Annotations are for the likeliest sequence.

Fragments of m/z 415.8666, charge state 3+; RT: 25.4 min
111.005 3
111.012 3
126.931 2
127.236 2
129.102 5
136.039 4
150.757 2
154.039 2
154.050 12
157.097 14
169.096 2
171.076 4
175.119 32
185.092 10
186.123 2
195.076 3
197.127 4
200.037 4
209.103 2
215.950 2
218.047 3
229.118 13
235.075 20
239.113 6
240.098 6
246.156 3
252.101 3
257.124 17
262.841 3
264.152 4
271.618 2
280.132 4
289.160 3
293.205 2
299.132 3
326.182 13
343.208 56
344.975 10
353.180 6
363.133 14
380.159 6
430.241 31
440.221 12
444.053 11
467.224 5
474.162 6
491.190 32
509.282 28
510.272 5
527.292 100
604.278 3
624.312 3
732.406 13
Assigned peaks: int. PS-CO at 157.097; int. PA at 169.096; b2-CH4SO at 171.076; y1 at 175.119; int. PS at 185.092; int. LD at 229.118; b2 at 235.075; y2 at 246.156; int. QQ at 257.124; y5^2+ at 264.152; y3-NH3 at 326.182; y3 at 343.208; int. PSPA at 353.180; b3 at 363.133; y4 at 430.241; b4-NH3 at 474.162; b4 at 491.190; y5-H2O at 509.282; y5-NH3 at 510.272; y5 at 527.292; b5 at 604.278; y6-H2O at 624.312
Top candidate: SM[+15.9949]QQLDPSPAR (99%)
Calculated monoisotopic mass: 1244.5819 Da | Protein's organism: Homo sapiens | Stretches of unproven order: S1-M2

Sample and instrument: The sample was prepared from Homo sapiens. The peptides come from proteins digested with trypsin. Precursor fragmentation: HCD.